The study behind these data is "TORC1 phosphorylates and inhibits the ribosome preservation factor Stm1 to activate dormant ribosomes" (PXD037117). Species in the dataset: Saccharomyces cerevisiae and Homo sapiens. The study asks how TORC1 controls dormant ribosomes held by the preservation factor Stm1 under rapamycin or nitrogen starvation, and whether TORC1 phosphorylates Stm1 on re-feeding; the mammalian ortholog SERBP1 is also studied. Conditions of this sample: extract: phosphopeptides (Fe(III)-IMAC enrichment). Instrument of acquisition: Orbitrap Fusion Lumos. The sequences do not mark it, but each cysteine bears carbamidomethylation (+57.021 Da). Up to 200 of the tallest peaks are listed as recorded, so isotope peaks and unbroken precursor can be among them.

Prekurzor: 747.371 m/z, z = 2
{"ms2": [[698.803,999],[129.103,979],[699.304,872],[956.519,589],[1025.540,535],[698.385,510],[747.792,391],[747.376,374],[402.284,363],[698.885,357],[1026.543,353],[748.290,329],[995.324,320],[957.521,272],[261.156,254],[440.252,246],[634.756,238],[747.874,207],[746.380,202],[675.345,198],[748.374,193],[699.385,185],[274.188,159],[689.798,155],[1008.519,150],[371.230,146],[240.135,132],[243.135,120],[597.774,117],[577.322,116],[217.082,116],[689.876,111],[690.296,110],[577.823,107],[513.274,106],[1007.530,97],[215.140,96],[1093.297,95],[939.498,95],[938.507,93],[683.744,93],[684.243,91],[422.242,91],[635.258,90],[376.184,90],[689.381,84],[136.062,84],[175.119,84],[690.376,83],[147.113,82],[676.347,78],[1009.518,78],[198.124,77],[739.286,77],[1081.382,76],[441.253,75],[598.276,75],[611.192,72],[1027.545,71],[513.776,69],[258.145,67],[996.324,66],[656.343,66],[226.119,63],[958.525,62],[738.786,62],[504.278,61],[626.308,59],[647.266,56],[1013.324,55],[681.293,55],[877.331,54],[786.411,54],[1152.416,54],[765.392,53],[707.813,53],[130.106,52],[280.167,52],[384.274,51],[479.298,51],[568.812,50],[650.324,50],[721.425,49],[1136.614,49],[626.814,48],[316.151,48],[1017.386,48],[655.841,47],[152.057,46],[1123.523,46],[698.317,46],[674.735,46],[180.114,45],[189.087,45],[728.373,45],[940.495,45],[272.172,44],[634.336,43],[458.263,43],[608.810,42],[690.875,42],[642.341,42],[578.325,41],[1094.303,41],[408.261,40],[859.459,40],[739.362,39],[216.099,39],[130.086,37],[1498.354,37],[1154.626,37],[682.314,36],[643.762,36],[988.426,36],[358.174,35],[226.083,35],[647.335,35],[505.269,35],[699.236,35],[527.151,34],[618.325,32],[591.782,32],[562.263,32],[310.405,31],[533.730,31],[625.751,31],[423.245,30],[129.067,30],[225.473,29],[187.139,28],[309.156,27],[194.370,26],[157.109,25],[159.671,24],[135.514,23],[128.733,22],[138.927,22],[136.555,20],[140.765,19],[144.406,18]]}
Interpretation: LEKS[Phospho]PLAGNKDNK
Match probability: 99%
Matched intensity: 46%
Cleavages seen: 10 of 12
Observed mass: 1492.727 Da
Labelled peaks: 129.103 is y(1)-18, 956.519 is y(9), 1025.540 is y(10)-98, 698.385 is parent-98^2, 747.376 is parent^2, 698.885 is parent-98^2 isotope, 1026.543 is y(10)-98 isotope, 957.521 is y(9) isotope, 261.156 is y(2), 440.252 is b(4)-98, 747.874 is parent^2 isotope, 675.345 is y(6), 748.374 is parent^2 2nd isotope, 699.385 is parent-98^2 2nd isotope, 371.230 is b(3), 243.135 is b(2), 577.322 is y(11)-98^2, 577.823 is y(11)-98^2 isotope, 513.274 is y(10)-98^2, 215.140 is a(2), 939.498 is y(9)-17, 938.507 is y(9)-18, 376.184 is y(3), 147.113 is y(1), 676.347 is y(6) isotope, 441.253 is b(4)-98 isotope, 1027.545 is y(10)-98 2nd isotope, 513.776 is y(10)-98^2 isotope, 958.525 is y(9) 2nd isotope, 504.278 is y(4), 626.308 is y(11)^2, 130.106 is y(1)-18 isotope, 721.425 is b(7)-98, 626.814 is y(11)^2 isotope, 1123.523 is y(10), 728.373 is y(7)-18, 940.495 is y(9)-17 isotope, 578.325 is y(11)-98^2 2nd isotope, 859.459 is y(8), 130.086 is y(1)-17, 682.314 is y(12)-17^2, 358.174 is y(3)-18, 618.325 is y(5), 562.263 is y(10)^2